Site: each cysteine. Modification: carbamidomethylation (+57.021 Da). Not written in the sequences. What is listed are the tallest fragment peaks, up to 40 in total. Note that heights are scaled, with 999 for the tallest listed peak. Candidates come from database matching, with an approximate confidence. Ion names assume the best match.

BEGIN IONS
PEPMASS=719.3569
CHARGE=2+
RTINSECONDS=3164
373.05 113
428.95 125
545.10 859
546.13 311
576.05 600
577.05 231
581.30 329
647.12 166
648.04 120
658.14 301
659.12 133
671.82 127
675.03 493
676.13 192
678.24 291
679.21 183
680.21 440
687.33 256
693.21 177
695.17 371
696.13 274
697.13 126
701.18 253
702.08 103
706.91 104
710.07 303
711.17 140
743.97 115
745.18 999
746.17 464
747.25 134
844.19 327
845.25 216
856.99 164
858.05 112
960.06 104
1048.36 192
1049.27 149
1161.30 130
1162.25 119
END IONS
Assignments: [(373.05, "y3 +VVR"), (545.10, "y5 +GD"), (658.14, "y6 +I"), (745.18, "y7 +S"), (844.19, "y8 +V"), (1048.36, "y10 +GM[Oxidation]"), (1161.30, "y11 +I"), (581.30, "y11++"), (693.21, "b6"), (428.95, "b4-H2O"), (576.05, "b5-H2O"), (675.03, "b6-H2O"), (710.07, "precursor-H2O++"), (546.13, "y5 iso1"), (577.05, "b5-H2O iso1"), (659.12, "y6 iso1"), (676.13, "b6-H2O iso1"), (746.17, "y7 iso1"), (845.25, "y8 iso1"), (1049.27, "y10 iso1"), (1162.25, "y11 iso1")]
Peptide: EM[Oxidation]IGM[Oxidation]VSIGDVVR
Certainty: very high, 99%
Other candidates: none
Elemental formula: C59H104N16O21S2; Precursor mass error: -0.8 ppm; Share of listed intensity explained: 65%; Bonds covered: 7 of 12; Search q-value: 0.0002

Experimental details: The proteins had been digested by trypsin. Fragment ions were generated by CID. Expect fragment mass errors of up to 0.5 m/z.